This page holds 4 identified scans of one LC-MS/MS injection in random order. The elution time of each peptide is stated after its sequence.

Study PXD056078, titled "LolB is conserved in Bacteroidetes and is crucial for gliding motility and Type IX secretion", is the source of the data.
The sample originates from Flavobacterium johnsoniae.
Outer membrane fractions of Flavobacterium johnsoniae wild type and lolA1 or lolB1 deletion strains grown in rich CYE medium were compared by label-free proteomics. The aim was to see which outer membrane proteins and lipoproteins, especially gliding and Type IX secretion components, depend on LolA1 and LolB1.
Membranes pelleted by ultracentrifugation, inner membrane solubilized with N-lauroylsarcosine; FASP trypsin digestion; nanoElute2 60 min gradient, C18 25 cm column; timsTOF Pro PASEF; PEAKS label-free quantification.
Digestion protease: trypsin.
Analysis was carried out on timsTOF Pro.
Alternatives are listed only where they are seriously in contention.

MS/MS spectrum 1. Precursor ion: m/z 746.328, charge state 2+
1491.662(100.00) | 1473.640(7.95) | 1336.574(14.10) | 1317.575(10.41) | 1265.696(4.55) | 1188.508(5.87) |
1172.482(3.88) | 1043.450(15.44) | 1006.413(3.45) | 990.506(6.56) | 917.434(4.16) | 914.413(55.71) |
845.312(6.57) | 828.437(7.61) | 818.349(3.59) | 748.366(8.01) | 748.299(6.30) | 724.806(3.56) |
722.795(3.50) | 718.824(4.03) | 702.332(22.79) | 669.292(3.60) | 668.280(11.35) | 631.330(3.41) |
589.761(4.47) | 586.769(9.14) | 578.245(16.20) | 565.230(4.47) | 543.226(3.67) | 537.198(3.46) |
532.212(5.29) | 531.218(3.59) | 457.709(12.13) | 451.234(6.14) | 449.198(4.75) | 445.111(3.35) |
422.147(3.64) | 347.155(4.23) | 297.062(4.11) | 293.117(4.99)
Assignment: GVYEEPN(deam)NHFER 98%
Annotated peaks:
451.234  y3
702.332  y5
914.413  y7
457.709  y7^2
1043.450  y8
1172.482  y9
668.280  y10^2
449.198  b4
578.245  b5
1188.508  b10
1317.575  y10-H2O
Recorded at 20.4 min

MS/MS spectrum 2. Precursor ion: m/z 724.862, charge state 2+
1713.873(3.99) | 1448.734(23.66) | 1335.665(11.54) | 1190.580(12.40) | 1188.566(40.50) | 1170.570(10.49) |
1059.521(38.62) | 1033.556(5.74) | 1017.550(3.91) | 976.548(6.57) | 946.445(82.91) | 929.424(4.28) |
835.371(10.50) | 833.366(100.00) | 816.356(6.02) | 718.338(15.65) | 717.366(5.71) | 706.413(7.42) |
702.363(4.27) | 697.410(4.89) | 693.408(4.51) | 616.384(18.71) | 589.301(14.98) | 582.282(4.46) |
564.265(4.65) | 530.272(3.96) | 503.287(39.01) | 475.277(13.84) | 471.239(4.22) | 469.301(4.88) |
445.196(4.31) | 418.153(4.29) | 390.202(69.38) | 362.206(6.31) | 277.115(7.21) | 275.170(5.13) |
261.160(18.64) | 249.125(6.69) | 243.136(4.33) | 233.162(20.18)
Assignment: LFELIDENEAAGK 99%
Annotated peaks:
275.170  y3
589.301  y6
718.338  y7
833.366  y8
946.445  y9
1059.521  y10
530.272  y10^2
1188.566  y11
1335.665  y12
261.160  b2
390.202  b3
503.287  b4
929.424  y9-NH3
1170.570  y11-H2O
233.162  a2
362.206  a3
1448.734  prec
243.136  EL internal
Recorded at 54.2 min

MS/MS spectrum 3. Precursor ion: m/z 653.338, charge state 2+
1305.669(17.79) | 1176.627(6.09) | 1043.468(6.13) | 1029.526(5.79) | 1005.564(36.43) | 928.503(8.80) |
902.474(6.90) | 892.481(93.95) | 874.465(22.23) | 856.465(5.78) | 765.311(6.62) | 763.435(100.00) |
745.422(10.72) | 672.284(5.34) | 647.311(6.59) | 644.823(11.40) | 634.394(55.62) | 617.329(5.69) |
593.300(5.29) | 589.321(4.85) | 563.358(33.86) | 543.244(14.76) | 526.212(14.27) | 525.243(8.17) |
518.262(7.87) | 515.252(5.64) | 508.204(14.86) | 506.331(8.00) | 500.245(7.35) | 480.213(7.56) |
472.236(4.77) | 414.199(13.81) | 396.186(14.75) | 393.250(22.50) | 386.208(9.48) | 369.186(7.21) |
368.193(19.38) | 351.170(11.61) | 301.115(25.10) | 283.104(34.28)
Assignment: EGNLEEAGLFVK 99%
Annotated peaks:
393.250  y3
506.331  y4
563.358  y5
634.394  y6
763.435  y7
892.481  y8
1005.564  y9
1176.627  y11
301.115  b3
414.199  b4
543.244  b5
672.284  b6
745.422  y7-H2O
874.465  y8-H2O
283.104  b3-H2O
396.186  b4-H2O
526.212  b5-NH3
1043.468  b10-NH3
644.823  prec-NH3^2
1305.669  prec
Recorded at 36.5 min

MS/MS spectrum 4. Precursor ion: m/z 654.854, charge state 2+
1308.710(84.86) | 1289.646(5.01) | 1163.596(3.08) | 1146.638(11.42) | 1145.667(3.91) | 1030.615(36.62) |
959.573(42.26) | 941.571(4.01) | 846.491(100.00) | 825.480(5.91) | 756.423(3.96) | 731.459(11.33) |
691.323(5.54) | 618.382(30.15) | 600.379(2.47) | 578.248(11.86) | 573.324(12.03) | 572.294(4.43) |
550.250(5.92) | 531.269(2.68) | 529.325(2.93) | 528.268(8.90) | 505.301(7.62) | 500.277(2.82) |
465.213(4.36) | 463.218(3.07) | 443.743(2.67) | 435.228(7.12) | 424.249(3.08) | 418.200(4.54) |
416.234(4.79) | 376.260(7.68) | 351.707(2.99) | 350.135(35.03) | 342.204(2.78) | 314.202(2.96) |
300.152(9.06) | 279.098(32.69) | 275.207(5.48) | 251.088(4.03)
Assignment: YDAIDIIETKK 99%
Annotated peaks:
275.207  y2
376.260  y3
505.301  y4
618.382  y5
731.459  y6
846.491  y7
959.573  y8
1030.615  y9
573.324  y10^2
279.098  b2
350.135  b3
463.218  b4
578.248  b5
691.323  b6
600.379  y5-H2O
941.571  y8-H2O
550.250  a5
1308.710  prec
342.204  IDI internal
Recorded at 42.0 min